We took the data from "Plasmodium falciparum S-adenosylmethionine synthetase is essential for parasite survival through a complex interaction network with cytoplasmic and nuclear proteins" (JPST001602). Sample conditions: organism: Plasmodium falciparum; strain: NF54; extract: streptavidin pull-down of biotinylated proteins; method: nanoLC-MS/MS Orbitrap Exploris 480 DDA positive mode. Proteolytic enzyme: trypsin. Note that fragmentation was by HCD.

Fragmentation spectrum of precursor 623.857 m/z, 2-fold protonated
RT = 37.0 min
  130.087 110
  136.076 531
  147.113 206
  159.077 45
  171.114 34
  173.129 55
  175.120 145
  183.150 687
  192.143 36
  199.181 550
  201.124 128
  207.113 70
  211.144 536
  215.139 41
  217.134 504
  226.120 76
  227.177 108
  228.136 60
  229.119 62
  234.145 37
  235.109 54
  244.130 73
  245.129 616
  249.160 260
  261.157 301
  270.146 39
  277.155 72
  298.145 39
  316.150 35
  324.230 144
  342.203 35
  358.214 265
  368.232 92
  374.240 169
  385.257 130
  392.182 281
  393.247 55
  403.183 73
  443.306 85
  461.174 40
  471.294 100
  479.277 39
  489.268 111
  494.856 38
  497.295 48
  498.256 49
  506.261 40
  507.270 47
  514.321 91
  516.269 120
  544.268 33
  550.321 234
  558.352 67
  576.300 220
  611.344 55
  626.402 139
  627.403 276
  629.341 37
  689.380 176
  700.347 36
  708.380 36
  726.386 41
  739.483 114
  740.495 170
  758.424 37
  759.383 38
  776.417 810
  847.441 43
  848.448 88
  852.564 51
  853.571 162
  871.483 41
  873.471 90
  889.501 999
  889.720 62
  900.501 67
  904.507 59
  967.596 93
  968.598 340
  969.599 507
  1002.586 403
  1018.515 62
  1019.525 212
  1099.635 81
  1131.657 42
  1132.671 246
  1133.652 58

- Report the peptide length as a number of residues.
  11 residues.

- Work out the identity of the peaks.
  147.113 y(1)
261.157 y(2)
374.240 y(3)
489.268 y(4)
576.300 y(5)
689.380 y(6)
776.417 y(7)
889.501 y(8)
1002.586 y(9)
1099.635 y(10)
550.321 y(10)(2+)
245.129 b(2)
358.214 b(3)
471.294 b(4)
873.471 b(8)
130.087 y(1)-NH3
244.130 y(2)-NH3
759.383 y(7)-NH3
871.483 y(8)-H2O
217.134 a(2)
443.306 a(4)
173.129 IS-CO internal
183.150 PI-CO internal
199.181 II-CO internal
201.124 IS internal
211.144 PI internal
227.177 II internal
228.136 LN internal
229.119 DL internal
316.150 ISD internal
324.230 PII internal
403.183 SISD internal

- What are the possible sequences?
  FPIISISDLNK 99%
Probable second peptide in the scan: IYDLILQPIR/2 at m/z 622.38, with y(1) 175.120, b(2) 277.155, y(3) 385.257, b(3) 392.182, y(5) 626.402, y(6) 739.483, y(7) 852.564, y(8) 967.596